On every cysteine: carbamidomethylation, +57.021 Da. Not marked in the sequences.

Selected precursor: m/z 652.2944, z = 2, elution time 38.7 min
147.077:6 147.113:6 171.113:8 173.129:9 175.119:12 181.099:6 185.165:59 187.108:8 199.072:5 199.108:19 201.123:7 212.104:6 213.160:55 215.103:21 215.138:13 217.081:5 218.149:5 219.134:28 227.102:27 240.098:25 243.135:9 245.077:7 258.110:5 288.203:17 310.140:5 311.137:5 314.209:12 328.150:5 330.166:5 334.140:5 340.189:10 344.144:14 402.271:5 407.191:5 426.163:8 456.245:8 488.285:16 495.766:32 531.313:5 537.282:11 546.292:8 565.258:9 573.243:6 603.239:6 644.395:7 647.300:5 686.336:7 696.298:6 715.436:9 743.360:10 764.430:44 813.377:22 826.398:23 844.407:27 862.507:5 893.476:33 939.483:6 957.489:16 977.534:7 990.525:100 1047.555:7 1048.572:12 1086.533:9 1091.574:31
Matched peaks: 603.239 is y5, 813.377 is y7, 407.191 is y7^2+, 215.103 is b2, 344.144 is b3, 187.108 is a2
Top candidate: VDEFPLCGHMV - 65%

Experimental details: Material from Homo sapiens was analysed. Sample details: strain: HEK293T; material: cells; genotype: overexpression of GFP-USF2; treatment: GFP-Trap pull-down (bait GFP-USF2); extract: GFP-Trap eluate. The protease here was trypsin. The fragmentation method was HCD, and the measurements were made on Orbitrap Exploris 240.